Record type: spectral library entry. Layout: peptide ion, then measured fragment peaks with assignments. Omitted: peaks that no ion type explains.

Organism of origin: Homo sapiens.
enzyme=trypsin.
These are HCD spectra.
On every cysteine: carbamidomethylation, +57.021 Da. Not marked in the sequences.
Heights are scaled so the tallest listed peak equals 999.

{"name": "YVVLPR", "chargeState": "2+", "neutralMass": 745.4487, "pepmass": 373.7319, "peak_list": [[136.076, 548, "immonium Y"], [158.093, 10, "y(1)-NH3"], [175.119, 64, "y(1)"], [235.144, 554, "a(2)"], [255.145, 149, "y(2)-NH3"], [263.139, 107, "b(2)"], [272.172, 97, "y(2)"], [368.230, 16, "y(3)-NH3"], [385.255, 135, "y(3)"], [484.324, 999, "y(4)"], [583.393, 198, "y(5)"]]}
Match confidence: confident

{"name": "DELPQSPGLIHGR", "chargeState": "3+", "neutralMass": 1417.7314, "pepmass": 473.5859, "peak_list": [[102.056, 66, "immonium E"], [110.072, 65, "immonium H"], [175.119, 278, "y(1)"], [185.106, 70, "y(3) 2+"], [217.082, 658, "a(2)"], [232.141, 127, "y(2)"], [245.077, 999, "b(2)"], [268.166, 77, "PGL internal"], [313.151, 254, "PQS internal"], [354.534, 379, "y(10) 3+"], [369.201, 246, "y(3)"], [375.226, 188, "y(7) 2+"], [409.737, 87, "y(8)-H2O 2+"], [418.744, 189, "y(8) 2+"], [482.286, 122, "y(4)"], [531.298, 294, "y(10) 2+"], [580.312, 59, "PQSPGL internal"], [652.393, 90, "y(6)"], [749.443, 528, "y(7)"], [836.475, 576, "y(8)"], [964.535, 82, "y(9)"]]}
Match confidence: confident

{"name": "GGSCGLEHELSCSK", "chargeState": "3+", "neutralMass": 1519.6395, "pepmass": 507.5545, "peak_list": [[102.055, 159, "immonium E"], [110.072, 636, "immonium H"], [115.051, 273, "b(2)"], [129.102, 545, "y(1)-H2O"], [130.086, 336, "y(1)-NH3"], [133.043, 279, "immonium C(cam)"], [147.113, 557, "y(1)"], [234.145, 212, "y(2)"], [394.174, 151, "y(3)"], [430.700, 323, "y(7) 2+"], [440.530, 126, "y(11) 3+"], [481.207, 300, "y(4)"], [495.221, 191, "y(8) 2+"], [551.763, 117, "y(9) 2+"], [580.275, 999, "y(10) 2+"], [594.291, 315, "y(5)"], [651.780, 133, "y(11)-NH3 2+"], [660.288, 417, "y(11) 2+"], [703.806, 196, "y(12) 2+"], [723.334, 357, "y(6)"], [860.399, 279, "y(7)"], [989.439, 132, "y(8)"]]}
Match confidence: confident

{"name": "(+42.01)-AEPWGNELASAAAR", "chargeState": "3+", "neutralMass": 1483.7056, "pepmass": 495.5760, "peak_list": [[114.055, 166, "b(1)"], [131.081, 50, "AS-CO internal"], [158.093, 25, "y(1)-NH3"], [159.076, 57, "AS internal"], [159.092, 117, "immonium W"], [175.119, 175, "y(1)"], [212.103, 23, "ASA-H2O internal"], [229.130, 55, "y(2)-NH3"], [230.112, 26, "ASA internal"], [238.135, 27, "y(5) 2+"], [243.098, 62, "b(2)"], [244.092, 23, "NE internal"], [246.156, 72, "y(2)"], [256.145, 213, "PW-CO internal"], [284.140, 207, "PW internal"], [300.165, 43, "y(3)-NH3"], [301.114, 44, "GNE internal"], [301.150, 17, "ASAA internal"], [317.194, 254, "y(3)"], [340.150, 19, "b(3)"], [341.161, 68, "PWG internal"], [357.178, 17, "NEL internal"], [358.152, 48, "WGN internal"], [388.231, 241, "y(4)"], [455.203, 146, "PWGN internal"], [475.263, 868, "y(5)"], [487.192, 20, "WGNE internal"], [528.288, 132, "y(6)-H2O"], [546.300, 999, "y(6)"], [584.247, 522, "PWGNE internal"], [621.814, 150, "y(12) 2+"], [641.377, 28, "y(7)-H2O"], [659.385, 200, "y(7)"], [697.331, 79, "PWGNEL internal"], [788.422, 92, "y(8)"], [826.344, 69, "b(7)"], [941.482, 26, "y(10)-H2O"], [959.491, 435, "y(10)"], [1145.564, 103, "y(11)"]]}
Match confidence: confident

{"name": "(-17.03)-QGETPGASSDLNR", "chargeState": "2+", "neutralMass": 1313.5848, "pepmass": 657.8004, "peak_list": [[155.081, 101, "PG internal"], [169.061, 41, "b(2)"], [175.118, 34, "y(1)"], [187.071, 21, "GE internal"], [213.087, 34, "ET-H2O internal"], [226.118, 53, "PGA internal"], [231.098, 20, "ET internal"], [270.107, 24, "a(3)"], [289.160, 28, "y(2)"], [298.102, 117, "b(3)"], [381.141, 96, "b(4)-H2O"], [399.151, 175, "b(4)"], [402.246, 56, "y(3)"], [449.724, 50, "y(9)-H2O 2+"], [450.216, 28, "y(9)-NH3 2+"], [458.727, 999, "y(9) 2+"], [509.250, 53, "y(10) 2+"], [515.206, 30, "PGASSD internal"], [517.274, 29, "y(4)"], [553.224, 51, "b(6)"], [604.304, 122, "y(5)"], [691.336, 462, "y(6)"], [762.372, 166, "y(7)"], [819.400, 303, "y(8)"], [916.449, 859, "y(9)"]]}
Match confidence: confident